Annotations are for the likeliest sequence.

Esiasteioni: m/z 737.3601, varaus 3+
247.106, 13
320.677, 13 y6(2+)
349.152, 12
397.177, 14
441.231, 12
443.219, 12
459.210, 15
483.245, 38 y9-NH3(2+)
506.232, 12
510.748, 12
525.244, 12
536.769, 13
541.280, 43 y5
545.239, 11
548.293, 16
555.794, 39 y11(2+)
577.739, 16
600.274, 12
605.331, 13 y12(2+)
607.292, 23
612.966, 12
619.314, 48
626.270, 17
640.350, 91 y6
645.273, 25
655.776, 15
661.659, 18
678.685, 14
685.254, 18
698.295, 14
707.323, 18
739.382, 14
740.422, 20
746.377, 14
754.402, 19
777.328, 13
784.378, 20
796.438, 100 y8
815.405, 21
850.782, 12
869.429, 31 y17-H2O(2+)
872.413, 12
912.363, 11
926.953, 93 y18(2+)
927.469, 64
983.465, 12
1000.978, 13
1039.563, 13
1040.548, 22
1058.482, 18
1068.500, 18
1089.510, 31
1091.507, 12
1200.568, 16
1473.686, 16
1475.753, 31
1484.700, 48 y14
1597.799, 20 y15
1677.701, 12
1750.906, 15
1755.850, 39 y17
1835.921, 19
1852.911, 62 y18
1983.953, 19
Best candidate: EVEPGTLC(cam)DVAGWGVVTHAGR
Confidence in the match: near certain
Could also be: none found
Modifications: carbamidomethylation on C8
Chemical formula: C95H148N28O31S
Precursor mass error: -0.1 ppm
Bond coverage: 9 of 20
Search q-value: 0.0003
Species: Mus musculus
Residues the ladder does not order: E1-E3, G5-T6, C8-D9, A11-W13, G14-V15, T17-R21

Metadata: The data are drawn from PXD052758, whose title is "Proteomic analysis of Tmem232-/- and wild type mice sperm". Organism: Mus musculus. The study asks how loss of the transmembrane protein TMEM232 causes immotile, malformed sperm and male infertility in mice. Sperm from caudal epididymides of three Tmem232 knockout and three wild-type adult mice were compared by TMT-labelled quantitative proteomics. The sample: material: sperm from caudal epididymis; time: 8 weeks old; multiplexed genotypes: Tmem232 knockout and wild type. enzyme=trypsin. Instrument used: timsTOF Pro. Where isotope peaks gave a fragment's charge, it was converted to its singly charged m/z.